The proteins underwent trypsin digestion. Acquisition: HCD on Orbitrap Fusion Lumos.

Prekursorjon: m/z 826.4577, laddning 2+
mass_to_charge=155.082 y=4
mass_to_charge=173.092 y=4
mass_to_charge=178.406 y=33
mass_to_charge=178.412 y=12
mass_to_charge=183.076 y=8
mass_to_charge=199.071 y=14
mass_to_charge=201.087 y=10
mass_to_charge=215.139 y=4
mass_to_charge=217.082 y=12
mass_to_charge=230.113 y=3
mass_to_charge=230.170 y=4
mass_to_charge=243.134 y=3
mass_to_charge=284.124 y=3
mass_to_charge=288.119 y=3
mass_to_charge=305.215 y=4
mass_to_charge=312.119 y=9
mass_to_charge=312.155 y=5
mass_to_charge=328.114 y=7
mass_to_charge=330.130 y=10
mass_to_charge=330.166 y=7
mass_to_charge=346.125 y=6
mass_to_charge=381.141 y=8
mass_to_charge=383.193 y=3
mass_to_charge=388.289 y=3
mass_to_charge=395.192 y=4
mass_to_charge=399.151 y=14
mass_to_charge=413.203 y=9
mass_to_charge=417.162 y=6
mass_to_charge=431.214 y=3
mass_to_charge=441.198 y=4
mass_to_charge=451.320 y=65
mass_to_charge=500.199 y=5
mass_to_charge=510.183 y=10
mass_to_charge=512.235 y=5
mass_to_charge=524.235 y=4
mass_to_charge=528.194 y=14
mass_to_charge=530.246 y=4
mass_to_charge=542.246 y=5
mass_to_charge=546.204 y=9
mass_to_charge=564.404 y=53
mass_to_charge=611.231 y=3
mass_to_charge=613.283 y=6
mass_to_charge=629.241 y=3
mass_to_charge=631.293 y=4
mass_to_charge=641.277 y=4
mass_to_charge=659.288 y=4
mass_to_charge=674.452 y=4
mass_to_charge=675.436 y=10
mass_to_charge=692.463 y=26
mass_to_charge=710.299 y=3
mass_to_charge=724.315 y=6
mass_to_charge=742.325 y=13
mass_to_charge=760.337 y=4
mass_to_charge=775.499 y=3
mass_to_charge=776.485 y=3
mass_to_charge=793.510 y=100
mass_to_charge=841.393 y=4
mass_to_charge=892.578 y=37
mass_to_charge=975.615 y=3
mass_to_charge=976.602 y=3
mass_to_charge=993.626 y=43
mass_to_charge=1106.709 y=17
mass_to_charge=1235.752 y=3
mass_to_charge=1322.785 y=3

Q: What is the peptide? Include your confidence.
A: EAESELTVTQLK(tmtpro), 99%

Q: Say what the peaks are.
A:
  451.320 y1
  564.404 y2
  692.463 y3
  793.510 y4
  892.578 y5
  993.626 y6
  1106.709 y7
  1235.752 y8
  1322.785 y9
  201.087 b2
  330.130 b3
  417.162 b4
  546.204 b5
  659.288 b6
  760.337 b7
  674.452 y3-H2O
  675.436 y3-NH3
  775.499 y4-H2O
  776.485 y4-NH3
  975.615 y6-H2O
  976.602 y6-NH3
  183.076 b2-H2O
  312.119 b3-H2O
  399.151 b4-H2O
  528.194 b5-H2O
  641.277 b6-H2O
  742.325 b7-H2O
  841.393 b8-H2O
  173.092 a2
  631.293 a6
  199.071 int. ES-H2O
  215.139 int. LT
  217.082 int. ES
  230.113 int. TQ
  243.134 int. EL
  288.119 int. AES
  312.155 int. SEL-H2O
  328.114 int. ESE-H2O
  330.166 int. SEL
  346.125 int. ESE
  431.214 int. SELT
  305.215 whole tag

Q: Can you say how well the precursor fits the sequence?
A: By calculation the m/z is 826.4573, which means an error of +0.5 ppm.